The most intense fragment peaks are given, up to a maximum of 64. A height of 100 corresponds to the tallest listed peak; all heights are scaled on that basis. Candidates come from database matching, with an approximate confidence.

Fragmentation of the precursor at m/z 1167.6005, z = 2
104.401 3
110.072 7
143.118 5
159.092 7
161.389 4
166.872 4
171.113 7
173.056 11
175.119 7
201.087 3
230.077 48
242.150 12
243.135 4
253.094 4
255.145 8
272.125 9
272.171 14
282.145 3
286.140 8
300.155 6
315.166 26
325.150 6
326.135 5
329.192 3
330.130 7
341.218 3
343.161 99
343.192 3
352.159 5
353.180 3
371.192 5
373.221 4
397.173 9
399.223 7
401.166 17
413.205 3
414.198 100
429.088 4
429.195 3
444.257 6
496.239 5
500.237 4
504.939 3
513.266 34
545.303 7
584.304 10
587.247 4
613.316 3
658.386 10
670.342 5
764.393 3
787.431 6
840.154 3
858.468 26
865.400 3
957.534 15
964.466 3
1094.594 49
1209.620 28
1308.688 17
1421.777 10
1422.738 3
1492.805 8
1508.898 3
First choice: [Carbamyl]-EGLAVAEEALVDHVAELTATPR 99%
Precursor mass error: +0.1 ppm; Explained intensity: 86%; Bonds covered: 20 of 21; Source protein: Unconventional myosin-Ig (MYO1G, B0I1T2); Position in protein: 298-319; Taxon: Homo sapiens; Residues whose order the peaks leave open: none
Ion assignments: {"414.198": "b4+", "343.161": "b3+", "1094.594": "y10+", "230.077": "b2+", "513.266": "b5+", "1209.620": "y11+", "858.468": "y8+", "315.166": "a3+", "401.166": "int(AEEA)", "1308.688": "y12+", "957.534": "y9+", "272.171": "y2+", "242.150": "int(GLA)", "173.056": "b1+", "584.304": "b6+", "658.386": "y6+", "1421.777": "y13+", "255.145": "y2-NH3+", "1492.805": "y14+", "171.113": "int(GL)", "545.303": "y5+", "175.119": "y1+", "110.072": "immonium H", "330.130": "int(AEE)", "399.223": "int(ALVD)", "325.150": "b3-H2O+", "444.257": "y4+", "787.431": "y7+", "300.155": "int(VAE)", "371.192": "int(AVAE)", "352.159": "int(VDH)", "143.118": "int(GL-CO)", "373.221": "y3+", "253.094": "int(DH)", "243.135": "int(EL)", "201.087": "int(AE)", "282.145": "int(VAE-H2O)", "341.218": "int(GLAV)", "429.195": "int(VAEE)"}

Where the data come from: The specimen is from Homo sapiens. Sample conditions: clinical group: histologically normal; time: adult; material: CD4+ T cells; extract: basic reversed-phase peptide fractionation; method: basic reversed-phase fractionation, LTQ Orbitrap Velos; fraction: 08. Protease for the digest: trypsin. Fragmentation = HCD.